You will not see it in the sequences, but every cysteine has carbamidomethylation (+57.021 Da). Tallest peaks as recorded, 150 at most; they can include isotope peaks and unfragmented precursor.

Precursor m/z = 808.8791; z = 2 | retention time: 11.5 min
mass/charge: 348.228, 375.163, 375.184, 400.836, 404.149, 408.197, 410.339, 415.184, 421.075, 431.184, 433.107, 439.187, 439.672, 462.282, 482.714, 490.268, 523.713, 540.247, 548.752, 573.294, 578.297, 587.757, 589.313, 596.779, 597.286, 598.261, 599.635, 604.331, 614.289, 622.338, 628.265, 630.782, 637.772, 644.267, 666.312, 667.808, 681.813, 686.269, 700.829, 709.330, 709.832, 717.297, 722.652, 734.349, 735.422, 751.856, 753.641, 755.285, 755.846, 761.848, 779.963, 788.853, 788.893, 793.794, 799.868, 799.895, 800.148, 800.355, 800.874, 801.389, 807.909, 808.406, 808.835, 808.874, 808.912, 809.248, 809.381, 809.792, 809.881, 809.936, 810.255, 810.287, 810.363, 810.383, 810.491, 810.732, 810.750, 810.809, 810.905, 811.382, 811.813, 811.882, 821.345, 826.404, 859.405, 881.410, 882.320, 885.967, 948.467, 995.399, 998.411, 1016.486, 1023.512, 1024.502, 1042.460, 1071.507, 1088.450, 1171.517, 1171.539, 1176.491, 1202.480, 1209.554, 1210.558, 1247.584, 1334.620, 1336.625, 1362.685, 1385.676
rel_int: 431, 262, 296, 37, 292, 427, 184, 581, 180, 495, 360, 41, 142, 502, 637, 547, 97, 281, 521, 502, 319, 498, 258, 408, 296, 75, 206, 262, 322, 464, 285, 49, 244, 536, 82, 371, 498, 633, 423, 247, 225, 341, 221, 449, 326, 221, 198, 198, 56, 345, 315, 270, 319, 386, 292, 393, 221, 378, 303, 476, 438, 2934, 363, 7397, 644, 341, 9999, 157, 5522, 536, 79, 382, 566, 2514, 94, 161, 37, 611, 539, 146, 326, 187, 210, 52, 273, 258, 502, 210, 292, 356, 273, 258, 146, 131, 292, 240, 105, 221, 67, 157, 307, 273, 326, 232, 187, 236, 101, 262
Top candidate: GGPASSHCQLTLSSSK
ID confidence: high, 90%
Modifications: only the fixed ones | Elemental formula: C65H109N21O25S | Precursor error: -11.6 ppm | Matched intensity: 8% | Bond coverage: 8 of 15 | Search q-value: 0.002 | Measured neutral mass: 1615.744 Da | Order not fixed by the main ion series: P3-A4, S6-H7, C8-Q9, S13-K16
Assigned peaks:
622.338  y6
735.422  y7
1023.512  y9
1247.584  y11
1334.620  y12
667.808  y12(2+)
751.856  y14(2+)
548.752  b11(2+)
1209.554  b12
604.331  y6-18
439.187  b6-18
596.779  b12-17(2+)
799.895  p-18(2+)
800.355  p-17(2+)
597.286  b12-17(2+) M+1
1210.558  b12 M+1

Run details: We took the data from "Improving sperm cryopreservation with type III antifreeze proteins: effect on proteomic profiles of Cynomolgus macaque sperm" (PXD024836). Conditions of this sample: organism: Macaca fascicularis; material: sperm. The protease here was trypsin. Which instrument? timsTOF Pro.